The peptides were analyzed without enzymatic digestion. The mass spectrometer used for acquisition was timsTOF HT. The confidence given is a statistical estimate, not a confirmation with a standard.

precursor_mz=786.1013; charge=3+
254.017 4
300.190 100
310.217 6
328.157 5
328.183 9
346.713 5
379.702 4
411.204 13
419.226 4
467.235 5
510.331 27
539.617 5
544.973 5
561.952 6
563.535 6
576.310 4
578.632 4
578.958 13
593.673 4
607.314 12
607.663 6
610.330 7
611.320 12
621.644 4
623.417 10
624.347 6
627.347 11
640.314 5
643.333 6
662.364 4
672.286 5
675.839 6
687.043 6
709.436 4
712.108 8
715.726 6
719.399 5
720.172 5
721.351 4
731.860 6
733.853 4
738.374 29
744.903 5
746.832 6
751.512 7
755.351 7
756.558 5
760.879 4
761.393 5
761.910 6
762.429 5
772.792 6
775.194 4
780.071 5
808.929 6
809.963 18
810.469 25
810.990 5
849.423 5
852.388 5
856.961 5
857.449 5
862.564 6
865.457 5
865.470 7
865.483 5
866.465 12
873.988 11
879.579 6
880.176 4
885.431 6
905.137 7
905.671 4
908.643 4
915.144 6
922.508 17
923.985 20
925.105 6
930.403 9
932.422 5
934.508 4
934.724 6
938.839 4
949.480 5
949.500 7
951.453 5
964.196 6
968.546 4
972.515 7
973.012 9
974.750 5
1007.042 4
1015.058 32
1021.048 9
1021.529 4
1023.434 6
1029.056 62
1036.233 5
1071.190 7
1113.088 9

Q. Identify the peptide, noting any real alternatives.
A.
1) VDLPGQQPVSEQAQQKLPLPAL 0.99

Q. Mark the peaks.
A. 300.190 = y3; 510.331 = y5; 623.417 = y6; 751.512 = y7; 879.579 = y8; 809.963 = y15²⁺; 873.988 = y16²⁺; 1015.058 = y19²⁺; 328.183 = b3; 610.330 = b6; 738.374 = b7; 934.508 = b9; 1021.529 = b10; 923.985 = b17²⁺; 972.515 = b18²⁺; 1029.056 = b19²⁺; 1113.088 = b21²⁺; 865.483 = y16-NH3²⁺; 721.351 = b7-NH3; 810.469 = y15²⁺ isotope; 973.012 = b18²⁺ isotope

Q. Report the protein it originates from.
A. Alpha-2-antiplasmin (Serpinf2, Q61247), residues 28 to 49.

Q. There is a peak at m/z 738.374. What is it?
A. The ion b7 gives the peak at m/z 738.374; it corresponds to the first 7 residues (VDLPGQQ), charge 1+.

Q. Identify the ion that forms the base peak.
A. It is y3 at m/z 300.190: the last 3 residues (PAL), charge 1+.